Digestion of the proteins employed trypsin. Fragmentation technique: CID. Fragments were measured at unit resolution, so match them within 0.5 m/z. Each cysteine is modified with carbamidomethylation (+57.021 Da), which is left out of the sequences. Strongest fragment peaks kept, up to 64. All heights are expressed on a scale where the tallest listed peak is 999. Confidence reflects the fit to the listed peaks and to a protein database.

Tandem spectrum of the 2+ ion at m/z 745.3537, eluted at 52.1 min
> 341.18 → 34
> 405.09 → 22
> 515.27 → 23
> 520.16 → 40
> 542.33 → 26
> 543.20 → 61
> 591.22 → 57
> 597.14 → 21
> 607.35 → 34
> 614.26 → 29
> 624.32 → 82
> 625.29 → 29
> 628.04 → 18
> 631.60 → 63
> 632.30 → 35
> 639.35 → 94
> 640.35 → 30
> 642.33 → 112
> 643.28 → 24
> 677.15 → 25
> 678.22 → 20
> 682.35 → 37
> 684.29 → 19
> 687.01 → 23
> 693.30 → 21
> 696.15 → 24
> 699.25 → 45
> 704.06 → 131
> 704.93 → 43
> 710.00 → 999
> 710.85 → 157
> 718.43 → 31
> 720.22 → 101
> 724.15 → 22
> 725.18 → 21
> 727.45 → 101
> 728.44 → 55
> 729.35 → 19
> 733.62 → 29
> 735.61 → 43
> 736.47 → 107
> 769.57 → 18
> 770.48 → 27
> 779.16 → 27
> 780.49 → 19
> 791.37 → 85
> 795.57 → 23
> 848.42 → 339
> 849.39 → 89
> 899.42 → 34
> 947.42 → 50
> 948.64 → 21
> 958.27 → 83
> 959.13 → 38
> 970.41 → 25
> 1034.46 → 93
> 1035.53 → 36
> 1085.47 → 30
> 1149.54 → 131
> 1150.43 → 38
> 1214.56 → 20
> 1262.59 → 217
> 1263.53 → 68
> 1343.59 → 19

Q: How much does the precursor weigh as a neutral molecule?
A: In daltons, 1488.693, from (m/z − 1.00728) × 2.

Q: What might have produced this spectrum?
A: NILDSVGAEADEEK - 0.99

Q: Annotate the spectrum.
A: 341.18 [b3], 405.09 [y3], 515.27 [a5], 520.16 [y4], 543.20 [b5], 591.22 [y5], 614.26 [a6], 624.32 [b6-H2O], 642.33 [b6], 643.28 [b6 isotope], 682.35 [b7-NH3], 699.25 [b7], 720.22 [y6], 736.47 [parent-H2O^2+], 770.48 [b8], 791.37 [y7], 848.42 [y8], 849.39 [y8 isotope], 899.42 [b9], 947.42 [y9], 970.41 [b10], 1034.46 [y10], 1035.53 [y10 isotope], 1085.47 [b11], 1149.54 [y11], 1150.43 [y11 isotope], 1214.56 [b12], 1262.59 [y12], 1263.53 [y12 isotope], 1343.59 [b13]

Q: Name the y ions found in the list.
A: y3, y4, y5, y6, y7, y8, y9, y10, y11 and y12.